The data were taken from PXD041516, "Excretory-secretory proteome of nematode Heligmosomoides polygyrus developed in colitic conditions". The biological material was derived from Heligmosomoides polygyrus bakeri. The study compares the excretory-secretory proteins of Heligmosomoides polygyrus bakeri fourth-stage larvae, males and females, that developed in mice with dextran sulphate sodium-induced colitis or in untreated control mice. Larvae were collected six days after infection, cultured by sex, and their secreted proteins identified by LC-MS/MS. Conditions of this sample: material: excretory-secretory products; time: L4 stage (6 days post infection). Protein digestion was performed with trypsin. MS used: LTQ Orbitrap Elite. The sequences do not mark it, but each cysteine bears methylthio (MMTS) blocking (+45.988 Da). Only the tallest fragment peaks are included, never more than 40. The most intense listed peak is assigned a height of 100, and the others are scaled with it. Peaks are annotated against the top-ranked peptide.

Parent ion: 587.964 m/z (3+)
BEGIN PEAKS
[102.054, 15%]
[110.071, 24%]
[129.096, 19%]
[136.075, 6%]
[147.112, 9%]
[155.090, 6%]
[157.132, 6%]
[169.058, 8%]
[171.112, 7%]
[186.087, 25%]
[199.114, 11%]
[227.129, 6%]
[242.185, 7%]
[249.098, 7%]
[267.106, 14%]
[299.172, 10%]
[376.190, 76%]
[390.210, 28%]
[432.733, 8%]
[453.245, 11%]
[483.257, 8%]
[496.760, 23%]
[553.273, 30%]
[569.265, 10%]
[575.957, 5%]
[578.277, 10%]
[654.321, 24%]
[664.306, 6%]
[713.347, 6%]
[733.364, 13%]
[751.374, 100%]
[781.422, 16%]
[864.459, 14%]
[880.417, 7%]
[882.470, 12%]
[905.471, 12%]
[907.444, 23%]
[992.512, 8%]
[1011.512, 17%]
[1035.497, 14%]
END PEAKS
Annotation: 751.37 is y7 | 376.19 is y7++ | 553.27 is y5 | 390.21 is y4 | 186.09 is b2 | 654.32 is y6 | 1011.51 is b10 | 781.42 is b8 | 102.05 is imm. E | 864.46 is b9-H2O | 733.36 is y7-H2O | 882.47 is b9 | 299.17 is b3 | 169.06 is b2-NH3 | 432.73 is b9-H2O++ | 880.42 is y8 | 242.19 is int(LK) | 136.08 is imm. Y
Peptide candidates:
* GQLKPEGATEPTYGASR (confidence 99%)
Modified residues: none
Monoisotopic mass: 1760.8693 Da
Protein match: Fumarylacetoacetase (HPBE_LOCUS13719, A0A3P8DN73)
Observed mass: 1760.870 Da
Residues the ladder does not order: G1-Q2, K4-A8, G14-R17